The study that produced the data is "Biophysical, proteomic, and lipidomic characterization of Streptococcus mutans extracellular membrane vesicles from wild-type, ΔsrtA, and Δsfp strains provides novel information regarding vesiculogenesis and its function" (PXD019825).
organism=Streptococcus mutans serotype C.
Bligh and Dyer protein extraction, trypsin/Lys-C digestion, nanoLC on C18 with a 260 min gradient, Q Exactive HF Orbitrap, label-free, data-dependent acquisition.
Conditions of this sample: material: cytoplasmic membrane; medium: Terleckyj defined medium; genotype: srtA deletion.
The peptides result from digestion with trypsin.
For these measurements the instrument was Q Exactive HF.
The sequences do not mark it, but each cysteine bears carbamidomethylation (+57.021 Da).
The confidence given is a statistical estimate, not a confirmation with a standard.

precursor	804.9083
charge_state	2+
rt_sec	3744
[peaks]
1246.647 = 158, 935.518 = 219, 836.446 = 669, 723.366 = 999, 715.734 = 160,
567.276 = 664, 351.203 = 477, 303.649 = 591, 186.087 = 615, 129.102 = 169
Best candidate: ANLNNM[Oxidation]VIGVSEGFK [strong, 90%]
Monoisotopic mass: 1607.7977 Da
Error: +2.7 ppm
Organism: Streptococcus mutans
Order not shown by the fragments: A1-N2, L3-M6, G9-V10, S11-E12, G13-K15
Explained peaks: 129.102: y1-H2O, 186.087: b2, 351.203: y3, 567.276: y5, 723.366: y7, 836.446: y8, 935.518: y9, 1246.647: y12-CH4SO